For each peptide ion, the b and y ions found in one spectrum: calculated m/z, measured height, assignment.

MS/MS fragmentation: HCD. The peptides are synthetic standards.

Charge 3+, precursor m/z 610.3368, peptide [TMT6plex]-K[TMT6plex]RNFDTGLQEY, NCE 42
182.0812	80	y1
294.2177	2	b1^2
372.2682	7	b2^2
429.2897	6	b3^2
502.8239	8	b4^2
560.3374	100	b5^2
587.4281	3	b1
610.8612	18	b6^2
639.3719	89	b7^2
695.9140	22	b8^2
759.9433	8	b9^2
1119.6675	4	b5
1277.7367	2	b7

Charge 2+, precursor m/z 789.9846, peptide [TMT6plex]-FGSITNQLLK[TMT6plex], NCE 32
376.2757	100	y1
377.2386	41	b1
434.2601	20	b2
489.3598	55	y2
521.2921	41	b3
602.4438	30	y3
634.3762	42	b4
730.5024	20	y4
735.4238	27	b5
844.5453	27	y5
849.4668	25	b6
945.5930	49	y6
977.5254	43	b7
1058.6771	13	y7
1090.6094	41	b8
1145.7091	12	y8
1202.7306	40	y9
1203.6935	62	b9

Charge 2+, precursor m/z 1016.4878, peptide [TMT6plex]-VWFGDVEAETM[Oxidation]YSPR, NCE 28
272.1717	12	y2
329.2386	100	b1
515.3179	50	b2
662.3864	25	b3
770.3502	12	y6
834.4348	62	b5
970.4299	12	y8
1062.5458	25	b7
1198.5409	25	y10
1262.6255	12	b9
1370.5892	12	y12

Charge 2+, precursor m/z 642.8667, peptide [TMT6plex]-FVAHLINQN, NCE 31
261.1194	7	y2
342.7052	100	b4^2
375.1623	9	y3
377.2386	4	b1
399.2472	68	b5^2
455.7892	23	b6^2
476.3070	10	b2
512.8107	38	b7^2
547.3442	46	b3
576.8400	23	b8^2
684.4031	75	b4
738.3893	2	y6
797.4871	56	b5
910.5712	40	b6
1024.6141	10	b7

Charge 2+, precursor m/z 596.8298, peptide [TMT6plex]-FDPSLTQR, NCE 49
175.1190	64	y1
303.1775	11	y2
377.2386	29	b1
404.2252	7	y3
492.2656	100	b2
517.3093	4	y4
589.3184	8	b3
604.3413	3	y5
676.3503	20	b4
701.3940	55	y6
789.4344	2	b5

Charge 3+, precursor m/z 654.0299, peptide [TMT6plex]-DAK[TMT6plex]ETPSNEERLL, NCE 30
451.7710	50	b4^2
502.2949	100	b5^2
530.3297	50	y4
715.8800	100	b9^2

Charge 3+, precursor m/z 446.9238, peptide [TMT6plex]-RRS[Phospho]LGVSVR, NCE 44
175.1190	100	y1
193.6393	7	b1^2
271.6898	17	b2^2
274.1874	8	y2
361.2194	34	y3
386.2713	16	b1
440.2418	4	b5^2
460.2878	15	y4
489.7760	1	b6^2
517.3093	44	y5
630.3933	23	y6

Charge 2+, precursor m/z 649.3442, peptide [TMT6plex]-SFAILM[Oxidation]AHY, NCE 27
319.1401	59	y2
390.1772	21	y3
464.2707	3	b2
535.3077	14	b3
537.2126	10	y4
558.8073	100	b8^2
648.3918	48	b4
650.2966	7	y5
761.4759	50	b5
908.5113	49	b6
979.5484	95	b7
981.4863	5	y8